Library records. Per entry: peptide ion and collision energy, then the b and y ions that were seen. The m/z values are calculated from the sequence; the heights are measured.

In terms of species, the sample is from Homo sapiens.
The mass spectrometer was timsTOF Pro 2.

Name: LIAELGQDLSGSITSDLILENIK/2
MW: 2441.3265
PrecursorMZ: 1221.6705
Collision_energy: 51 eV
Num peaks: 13
147.113 10 y1
427.255 83 b4
503.282 81 y4
540.339 50 b5
597.361 73 b6
616.366 71 y5
725.419 70 b7
729.451 55 y6
840.446 53 b8
957.562 100 y8
1040.562 57 b10
1145.641 71 y10
1345.757 86 y12

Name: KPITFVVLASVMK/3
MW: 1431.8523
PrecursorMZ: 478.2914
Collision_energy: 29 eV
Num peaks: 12
226.155 37 b2
278.153 45 y2
440.287 35 b4
464.254 38 y4
535.291 37 y5
587.355 20 b5
648.375 76 y6
686.424 100 b6
747.443 32 y7
785.492 31 b7
898.576 32 b8
993.580 30 y9

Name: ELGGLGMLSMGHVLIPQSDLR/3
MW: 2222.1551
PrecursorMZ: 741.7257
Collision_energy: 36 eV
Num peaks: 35
243.134 15 b2
288.203 12 y2
300.155 12 b3
357.177 11 b4
358.190 10 y6^2+
403.230 8 y3
470.261 1 b5
490.262 13 y4
527.282 16 b6
589.338 16 y10^2+
592.284 21 b12^2+
617.849 27 y11^2+
618.321 11 y5
641.818 15 b13^2+
658.323 9 b7
683.369 10 y12^2+
698.360 10 b14^2+
715.373 100 y6
726.885 21 y13^2+
771.407 7 b8
783.427 15 y14^2+
828.457 20 y7
848.947 14 y15^2+
877.458 66 y16^2+
934.000 35 y17^2+
941.541 18 y8
962.511 15 y18^2+
989.479 11 b10
991.022 28 y19^2+
1040.610 13 y9
1177.669 1 y10
1183.560 13 b12
1234.690 13 y11
1365.731 6 y12
1452.763 2 y13

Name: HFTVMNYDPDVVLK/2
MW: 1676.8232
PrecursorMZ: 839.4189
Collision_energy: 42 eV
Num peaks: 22
260.197 22 y2
285.135 94 b2
359.265 45 y3
386.182 34 b3
458.334 40 y4
485.251 32 b4
616.291 50 b5
670.413 100 y6
730.334 36 b6
785.440 48 y7
893.397 18 b7
948.504 4 y8
1008.424 60 b8
1062.547 20 y9
1193.587 21 y10
1220.504 9 b10
1292.656 21 y11
1319.573 21 b11
1393.703 20 y12
1418.641 18 b12
1531.725 30 b13
1540.772 35 y13

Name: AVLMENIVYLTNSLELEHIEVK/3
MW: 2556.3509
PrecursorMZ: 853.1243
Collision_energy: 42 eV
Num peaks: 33
246.181 25 y2
284.197 23 b3
375.224 47 y3
415.237 32 b4
434.250 40 y7^2+
488.308 22 y4
498.772 51 y8^2+
544.280 35 b5
555.314 30 y9^2+
598.830 32 y10^2+
625.367 33 y5
655.851 41 y11^2+
658.323 25 b6
706.375 42 y12^2+
754.409 54 y6
762.917 35 y13^2+
771.407 52 b7
844.449 49 y14^2+
867.493 23 y7
870.475 29 b8
893.983 52 y15^2+
950.525 24 y16^2+
996.536 50 y8
1007.546 21 y17^2+
1033.539 30 b9
1072.068 78 y18^2+
1109.620 18 y9
1137.588 100 y19^2+
1194.130 23 y20^2+
1196.652 18 y10
1310.695 20 y11
1411.743 14 y12
1524.827 25 y13

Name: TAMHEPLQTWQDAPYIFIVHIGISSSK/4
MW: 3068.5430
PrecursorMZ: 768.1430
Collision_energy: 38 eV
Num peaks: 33
261.150 26 y5^2+
408.209 11 y4
414.732 51 y8^2+
441.191 35 b4
454.718 30 b8^2+
464.267 40 y9^2+
505.242 38 b9^2+
520.809 37 y10^2+
521.293 43 y5
570.234 34 b5
578.314 28 y6
594.343 30 y11^2+
650.885 32 y12^2+
667.287 14 b6
691.398 37 y7
732.417 30 y13^2+
780.371 60 b7
780.943 100 y14^2+
816.461 28 y15^2+
828.457 21 y8
873.975 38 y16^2+
908.429 29 b8
927.526 40 y9
938.004 35 y17^2+
1009.477 54 b9
1015.477 31 b17^2+
1031.044 21 y18^2+
1040.610 23 y10
1072.020 25 b18^2+
1187.678 9 y11
1195.556 17 b10
1300.762 7 y12
1560.878 24 y14